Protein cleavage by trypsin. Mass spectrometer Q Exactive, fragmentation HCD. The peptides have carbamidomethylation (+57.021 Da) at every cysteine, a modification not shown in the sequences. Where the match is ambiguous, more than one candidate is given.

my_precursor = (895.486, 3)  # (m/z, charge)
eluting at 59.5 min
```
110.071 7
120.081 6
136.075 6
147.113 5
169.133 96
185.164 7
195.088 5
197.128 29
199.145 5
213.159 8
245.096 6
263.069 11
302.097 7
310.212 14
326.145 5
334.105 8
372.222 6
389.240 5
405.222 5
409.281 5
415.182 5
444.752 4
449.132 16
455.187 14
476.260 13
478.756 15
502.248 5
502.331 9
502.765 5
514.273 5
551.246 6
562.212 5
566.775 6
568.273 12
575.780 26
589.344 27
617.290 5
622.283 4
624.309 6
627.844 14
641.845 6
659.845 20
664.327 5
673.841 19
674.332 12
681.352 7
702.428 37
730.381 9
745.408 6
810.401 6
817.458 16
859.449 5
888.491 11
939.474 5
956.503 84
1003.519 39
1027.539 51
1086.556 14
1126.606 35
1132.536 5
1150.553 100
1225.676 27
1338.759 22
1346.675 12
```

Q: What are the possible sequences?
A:
#1 HGPLALIDADM(+15.99)PVIVVAPNNELLEK: very high

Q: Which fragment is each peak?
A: {"Imm-H": 110.07, "y1": 147.11, "int(PV-CO)": 169.13, "int(VI-CO)": 185.16, "b2": 195.09, "int(PV)": 197.13, "int(VV)": 199.15, "int(VI)": 213.16, "int(M(+15.99)P)": 245.10, "int(DM(+15.99))": 263.07, "int(DAD)": 302.10, "int(PVI)": 310.21, "int(PNN)": 326.15, "int(ADM(+15.99))": 334.11, "y3": 389.24, "b4": 405.22, "int(PVIV)": 409.28, "int(IDAD)": 415.18, "b9^2+": 444.75, "int(DADM(+15.99))": 449.13, "int(PNNE)": 455.19, "b5": 476.26, "y8^2+": 478.76, "y9^2+": 514.27, "b11-H2O^2+": 566.78, "int(PNNEL)": 568.27, "b11^2+": 575.78, "b6": 589.34, "b12^2+": 624.31, "b13^2+": 673.84, "int(PNNELL)": 681.35, "b7": 702.43, "b14^2+": 730.38, "y6": 745.41, "b8": 817.46, "y7": 859.45, "b9": 888.49, "y8-NH3": 939.47, "y8": 956.50, "b10": 1003.52, "y9": 1027.54, "b11-CH4SO": 1086.56, "y10": 1126.61, "b11-H2O": 1132.54, "b11": 1150.55, "y11": 1225.68, "y12": 1338.76, "b13": 1346.68}

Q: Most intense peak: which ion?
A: That peak, m/z 1150.553, is b11: the first 11 residues (HGPLALIDADM), charge 1+.